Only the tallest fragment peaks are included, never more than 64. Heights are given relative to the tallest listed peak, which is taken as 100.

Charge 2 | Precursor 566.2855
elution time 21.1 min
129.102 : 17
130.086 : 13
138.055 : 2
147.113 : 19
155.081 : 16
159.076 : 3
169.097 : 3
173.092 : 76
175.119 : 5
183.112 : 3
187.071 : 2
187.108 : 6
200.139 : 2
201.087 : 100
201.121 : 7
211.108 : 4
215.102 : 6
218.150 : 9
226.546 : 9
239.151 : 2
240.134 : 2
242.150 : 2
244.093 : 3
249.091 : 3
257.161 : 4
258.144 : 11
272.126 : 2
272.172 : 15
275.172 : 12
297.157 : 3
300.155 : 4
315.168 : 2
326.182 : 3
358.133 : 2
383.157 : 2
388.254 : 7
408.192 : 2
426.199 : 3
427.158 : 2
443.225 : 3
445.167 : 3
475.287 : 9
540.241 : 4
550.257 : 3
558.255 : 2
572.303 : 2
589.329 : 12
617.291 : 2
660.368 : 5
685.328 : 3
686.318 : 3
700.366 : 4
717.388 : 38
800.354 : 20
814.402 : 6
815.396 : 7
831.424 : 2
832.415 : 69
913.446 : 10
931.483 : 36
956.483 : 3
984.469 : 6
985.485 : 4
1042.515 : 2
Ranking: {"AEVDGANSLQK": "99%"}
Mods: none
Chemical formula: C46H78N14O19
Theoretical neutral mass: 1130.5568 Da
Precursor error: -0.3 ppm
Share of listed intensity explained: 76%
Cleavages seen: 9 of 10
Species: Fervidobacterium pennivorans
Specificity: one end was not made by the enzyme
Residues the ladder does not order: A1-E2
Ions assigned: 201.087 b(2), 173.092 a(2), 832.415 y(8), 717.388 y(7), 931.483 y(9), 147.113 y(1), 129.102 y(1)-H2O, 130.086 y(1)-NH3, 589.329 y(5), 275.172 y(2), 258.144 y(2)-NH3, 475.287 y(4), 201.121 int SL, 388.254 y(3), 815.396 y(8)-NH3, 215.102 int VD, 814.402 y(8)-H2O, 187.108 int VD-CO, 660.368 y(6), 257.161 y(2)-H2O, 300.155 b(3), 700.366 y(7)-NH3, 183.112 int SL-H2O, 244.093 int DGA, 443.225 int NSLQ, 297.157 int NSL-H2O, 1042.515 y(10)-H2O, 572.303 y(5)-NH3, 272.126 int VDG, 242.150 int LQ, 358.133 int DGAN, 315.168 int NSL

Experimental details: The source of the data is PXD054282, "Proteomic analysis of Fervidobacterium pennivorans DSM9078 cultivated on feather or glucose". The sample material stems from Fervidobacterium pennivorans DSM 9078. Sample details: strain: DSM 9078; genome: CP003260. The protein sample was treated with trypsin for digestion. The spectra were recorded on Orbitrap Exploris 480.